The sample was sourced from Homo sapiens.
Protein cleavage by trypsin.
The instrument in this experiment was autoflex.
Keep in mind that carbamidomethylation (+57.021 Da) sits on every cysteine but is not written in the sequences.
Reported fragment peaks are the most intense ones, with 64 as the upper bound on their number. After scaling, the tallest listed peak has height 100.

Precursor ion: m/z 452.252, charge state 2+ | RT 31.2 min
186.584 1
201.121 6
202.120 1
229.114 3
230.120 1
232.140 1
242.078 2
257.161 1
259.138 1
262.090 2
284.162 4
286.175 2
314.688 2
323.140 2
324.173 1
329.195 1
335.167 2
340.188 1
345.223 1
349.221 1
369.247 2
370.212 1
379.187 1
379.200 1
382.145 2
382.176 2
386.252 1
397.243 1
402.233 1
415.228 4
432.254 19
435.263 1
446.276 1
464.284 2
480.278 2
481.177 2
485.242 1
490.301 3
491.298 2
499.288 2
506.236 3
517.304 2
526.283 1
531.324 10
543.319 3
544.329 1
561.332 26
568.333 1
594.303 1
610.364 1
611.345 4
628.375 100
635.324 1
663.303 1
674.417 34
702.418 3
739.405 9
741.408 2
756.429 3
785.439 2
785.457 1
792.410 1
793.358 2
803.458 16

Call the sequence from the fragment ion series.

The precursor ion at m/z 452.252 carries charge 2+, so its neutral mass is 902.489 Da.

The y ladder begins at 19.018 (water plus a proton) and is read from the C-terminus:
y2 232.140: +213.122 = a gap, perhaps G + R, or N + V
y3 345.223: +113.083 = L/I
y4 432.254: +87.031 = S
y5 531.324: +99.070 = V
y6 628.375: +97.051 = P
y7 756.429: +128.054 = Q
Delta mass, final y ion to intact peptide (MH+): 147.07 = F

Result: FQPVSL<213.122>, incomplete where a mass is shown. L stands for leucine or isoleucine, which have the same mass.

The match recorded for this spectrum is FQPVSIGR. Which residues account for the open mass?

213.122: GR, 213.123 by calculation
Total: 902.497 Da calculated, 902.489 Da from the precursor.

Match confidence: 0.99
Fragment annotation:
* 201.121 = int(SI)
* 232.140 = y2
* 257.161 = y5-18^2+
* 284.162 = int(PVS)
* 314.688 = y6^2+
* 345.223 = y3
* 370.212 = y7-17^2+
* 397.243 = int(PVSI)
* 415.228 = y4-17
* 432.254 = y4
* 531.324 = y5
* 610.364 = y6-18
* 611.345 = y6-17
* 628.375 = y6
* 739.405 = y7-17
* 756.429 = y7